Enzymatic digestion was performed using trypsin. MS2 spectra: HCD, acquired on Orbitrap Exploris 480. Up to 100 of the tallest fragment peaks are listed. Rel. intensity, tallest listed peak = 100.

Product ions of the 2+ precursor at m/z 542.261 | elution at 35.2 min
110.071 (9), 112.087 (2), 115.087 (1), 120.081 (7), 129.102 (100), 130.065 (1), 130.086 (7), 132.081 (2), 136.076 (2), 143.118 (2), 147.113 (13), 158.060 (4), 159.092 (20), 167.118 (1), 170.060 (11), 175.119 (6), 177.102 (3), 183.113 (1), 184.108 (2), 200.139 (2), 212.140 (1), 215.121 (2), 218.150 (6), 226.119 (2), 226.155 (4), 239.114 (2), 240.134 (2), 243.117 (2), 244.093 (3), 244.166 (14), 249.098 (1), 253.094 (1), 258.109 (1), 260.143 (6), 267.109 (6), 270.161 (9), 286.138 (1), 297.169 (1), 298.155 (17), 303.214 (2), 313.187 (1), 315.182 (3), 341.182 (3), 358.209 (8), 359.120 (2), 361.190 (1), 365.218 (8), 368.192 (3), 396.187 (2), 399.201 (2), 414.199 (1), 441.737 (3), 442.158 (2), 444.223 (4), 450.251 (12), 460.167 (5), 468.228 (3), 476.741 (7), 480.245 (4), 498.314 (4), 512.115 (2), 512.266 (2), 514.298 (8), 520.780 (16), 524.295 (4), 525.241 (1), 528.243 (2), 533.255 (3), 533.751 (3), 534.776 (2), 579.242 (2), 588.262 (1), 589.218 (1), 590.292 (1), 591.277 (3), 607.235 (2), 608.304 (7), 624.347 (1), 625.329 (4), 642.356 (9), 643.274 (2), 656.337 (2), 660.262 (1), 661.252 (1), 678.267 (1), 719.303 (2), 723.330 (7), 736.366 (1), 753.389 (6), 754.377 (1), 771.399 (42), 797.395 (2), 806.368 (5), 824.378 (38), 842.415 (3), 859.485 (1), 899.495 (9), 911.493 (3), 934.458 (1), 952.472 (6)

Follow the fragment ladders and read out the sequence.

A neutral mass of 1082.507 Da follows from the precursor at m/z 542.261 with charge 2+.

y ladder (C-terminus first), start = water + proton (19.018):
y1 147.113: +128.095 = K
y2 218.150: +71.037 = A
y3 365.218: +147.068 = F
y4 480.245: +115.027 = D
y5 608.304: +128.059 = Q
y6 723.330: +115.026 = D
y7 824.378: +101.048 = T
y8 952.472: +128.094 = K
From the final y ion to the whole peptide (MH+): 131.04 = M

b series, N-terminal end first, starting from the mass of a proton (1.007):
b2 260.143: +259.136 = possibly K + M
b3 361.190: +101.047 = T
b(n) 719.303: +358.113 = a gap that this step does not resolve
Step from the final b ion to the whole peptide (MH+ - H2O): 346.20 = a gap that this step does not resolve

Matched to MKTDQDFAK, 1082.507 Da calc.

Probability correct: 99%
Identified fragments: y1-18 129.102 | y7 824.378 | y1 147.113 | y3 365.218 | y5 608.304 | y6 723.330 | y1-17 130.086 | y8^2 476.741 | imm. F 120.081 | b2 260.143 | y2 218.150 | y8 952.472 | y7-18 806.368 | int. TDQD 460.167 | y4 480.245 | y8-17^2 468.228 | precursor-17^2 533.751 | precursor-18^2 533.255 | y5-17 591.277 | int. DQD 359.120 | b2-17 243.117 | y2-18 200.139 | b6 719.303 | b3 361.190 | y8-18 934.458 | y5-18 590.292